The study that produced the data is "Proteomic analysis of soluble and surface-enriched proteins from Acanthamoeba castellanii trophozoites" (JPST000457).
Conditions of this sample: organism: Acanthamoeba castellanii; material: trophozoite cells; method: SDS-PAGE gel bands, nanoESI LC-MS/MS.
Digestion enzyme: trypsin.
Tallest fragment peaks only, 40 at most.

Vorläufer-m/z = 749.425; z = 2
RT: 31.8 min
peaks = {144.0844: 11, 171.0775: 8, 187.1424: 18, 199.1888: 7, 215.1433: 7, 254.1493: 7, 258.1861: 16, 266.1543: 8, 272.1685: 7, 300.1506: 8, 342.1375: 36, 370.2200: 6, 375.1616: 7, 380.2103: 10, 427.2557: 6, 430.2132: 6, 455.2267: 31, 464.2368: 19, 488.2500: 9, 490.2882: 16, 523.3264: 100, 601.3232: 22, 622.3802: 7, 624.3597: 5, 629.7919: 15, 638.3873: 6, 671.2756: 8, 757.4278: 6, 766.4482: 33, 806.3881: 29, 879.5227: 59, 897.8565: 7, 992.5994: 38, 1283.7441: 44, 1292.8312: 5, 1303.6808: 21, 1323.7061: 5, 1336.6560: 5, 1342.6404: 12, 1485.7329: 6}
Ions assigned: y6 = 622.38; y8 +SG = 766.45; y9 +L = 879.52; y10 +I = 992.60; y13 +GSF = 1283.74; b2 +TL = 215.14; b3-H2O = 254.15; b5-H2O = 488.25; b6-H2O = 601.32; a2 = 187.14
Best match: TLGSFILSGIPPAPK
Confidence in the match: 90%
Theoretical neutral mass: 1496.8603 Da; Bond coverage: 5 of 14; Residues whose order the peaks leave open: T1-L2, G3-F5, S8-G9, I10-K15